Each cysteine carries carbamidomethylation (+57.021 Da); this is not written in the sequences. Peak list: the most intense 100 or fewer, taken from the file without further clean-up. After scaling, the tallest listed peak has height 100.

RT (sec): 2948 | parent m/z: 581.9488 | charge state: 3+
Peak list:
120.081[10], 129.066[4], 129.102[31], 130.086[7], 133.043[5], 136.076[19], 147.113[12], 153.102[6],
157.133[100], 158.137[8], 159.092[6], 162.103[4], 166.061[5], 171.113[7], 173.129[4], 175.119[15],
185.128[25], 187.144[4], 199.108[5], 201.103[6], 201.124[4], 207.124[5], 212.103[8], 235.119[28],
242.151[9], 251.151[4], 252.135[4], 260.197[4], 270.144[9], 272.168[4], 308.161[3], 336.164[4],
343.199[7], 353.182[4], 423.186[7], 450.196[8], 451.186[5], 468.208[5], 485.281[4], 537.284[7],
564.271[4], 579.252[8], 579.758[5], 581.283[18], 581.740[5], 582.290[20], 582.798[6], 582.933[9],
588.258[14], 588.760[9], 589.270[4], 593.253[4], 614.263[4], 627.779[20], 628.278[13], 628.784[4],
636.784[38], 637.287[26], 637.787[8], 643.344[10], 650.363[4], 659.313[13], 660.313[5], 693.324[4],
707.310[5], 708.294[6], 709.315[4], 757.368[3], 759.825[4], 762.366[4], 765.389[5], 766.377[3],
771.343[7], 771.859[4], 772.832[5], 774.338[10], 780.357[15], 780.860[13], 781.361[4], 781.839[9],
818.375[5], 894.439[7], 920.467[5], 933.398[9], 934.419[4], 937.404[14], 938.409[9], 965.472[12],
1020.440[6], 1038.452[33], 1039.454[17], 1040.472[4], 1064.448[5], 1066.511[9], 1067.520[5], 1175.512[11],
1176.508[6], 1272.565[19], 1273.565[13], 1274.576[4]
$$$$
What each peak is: y1 175.119, y5 659.313, y6 774.338, y7 937.404, y8 1038.452, y9 1175.512, y9++ 588.258, y10 1272.565, y10++ 636.784, y11++ 693.324, y13++ 780.357, b2 185.128, y8-H2O 1020.440, y9-H2O++ 579.252, y10-H2O++ 627.779, y13-H2O++ 771.343, a2 157.133, internal LS-CO 173.129, internal LS 201.124, internal PH-CO 207.124, internal PH 235.119, internal PHT 336.164, Y immonium 136.076, a2 13C 158.137, y9-H2O++ 13C 579.758, y9++ 13C 588.760, y10-H2O++ 13C 628.278, y10-H2O++ 13C2 628.784, y10++ 13C 637.287, y10++ 13C2 637.787, y5 13C 660.313, y13++ 13C 780.860, y13++ 13C2 781.361, y7 13C 938.409, y8 13C 1039.454, y9 13C 1176.508, y10 13C 1273.565, y10 13C2 1274.576
Likeliest peptide: ALSSLPHTYDYSAYR
How sure: very strong, 99%
Elemental formula: C79H114N20O25
Theoretical neutral mass: 1742.8264 Da
Share of listed intensity explained: 57%
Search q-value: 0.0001
Order taken from the database: A1-L2, Y11-Y14

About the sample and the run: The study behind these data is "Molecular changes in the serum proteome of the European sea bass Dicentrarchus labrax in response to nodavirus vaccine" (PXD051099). Sampled organism(s): Dicentrarchus labrax. Recorded for this sample: material: blood serum. The peptides come from proteins digested with trypsin. Acquisition was done on Orbitrap Exploris 480.